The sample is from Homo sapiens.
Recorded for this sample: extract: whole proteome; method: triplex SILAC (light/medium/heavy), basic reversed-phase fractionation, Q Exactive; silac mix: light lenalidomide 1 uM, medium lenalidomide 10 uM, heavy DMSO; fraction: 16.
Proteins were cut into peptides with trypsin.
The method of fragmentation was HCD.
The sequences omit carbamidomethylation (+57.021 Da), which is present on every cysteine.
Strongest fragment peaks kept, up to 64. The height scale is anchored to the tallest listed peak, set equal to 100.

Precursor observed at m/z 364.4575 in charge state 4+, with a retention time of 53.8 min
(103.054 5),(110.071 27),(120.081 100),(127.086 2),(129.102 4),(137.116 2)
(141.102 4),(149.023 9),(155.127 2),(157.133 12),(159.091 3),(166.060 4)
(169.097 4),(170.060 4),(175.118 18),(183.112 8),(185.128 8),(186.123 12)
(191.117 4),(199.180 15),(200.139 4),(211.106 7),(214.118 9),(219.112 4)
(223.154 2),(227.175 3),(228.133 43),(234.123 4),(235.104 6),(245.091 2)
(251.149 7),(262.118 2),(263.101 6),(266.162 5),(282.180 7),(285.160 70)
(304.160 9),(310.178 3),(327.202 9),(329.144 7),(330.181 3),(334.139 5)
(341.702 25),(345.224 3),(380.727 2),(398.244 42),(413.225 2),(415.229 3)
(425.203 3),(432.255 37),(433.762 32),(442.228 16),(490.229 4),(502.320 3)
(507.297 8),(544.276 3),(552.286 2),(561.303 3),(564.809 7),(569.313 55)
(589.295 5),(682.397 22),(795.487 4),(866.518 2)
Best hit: LNVDFALIHKER (confident, 99%)
Chemical formula: C66H107N19O18
Monoisotopic mass: 1453.8041 Da
Share of listed intensity explained: 87%
Cleavages seen: 10 of 11
Order not shown by the fragments: L1-N2
Peak annotations:
175.12: y_1
304.16: y_2
432.26: y_3
569.31: y_4
285.16: y_4^2+
682.40: y_5
341.70: y_5^2+
795.49: y_6
398.24: y_6^2+
866.52: y_7
433.76: y_7^2+
507.30: y_8^2+
564.81: y_9^2+
228.13: b_2
327.20: b_3
442.23: b_4
589.30: b_5
415.23: y_3-NH3
552.29: y_4-NH3
211.11: b_2-NH3
310.18: b_3-NH3
425.20: b_4-NH3
200.14: a_2
561.30: a_5
157.13: internal AL-CO
185.13: internal AL
186.12: internal NV-CO
191.12: internal FA-CO
199.18: internal LI-CO
214.12: internal NV
219.11: internal FA
223.15: internal IH-CO
227.18: internal LI
251.15: internal IH
263.10: internal DF
266.16: internal HK
329.14: internal NVD
334.14: internal DFA
110.07: imm H
120.08: imm F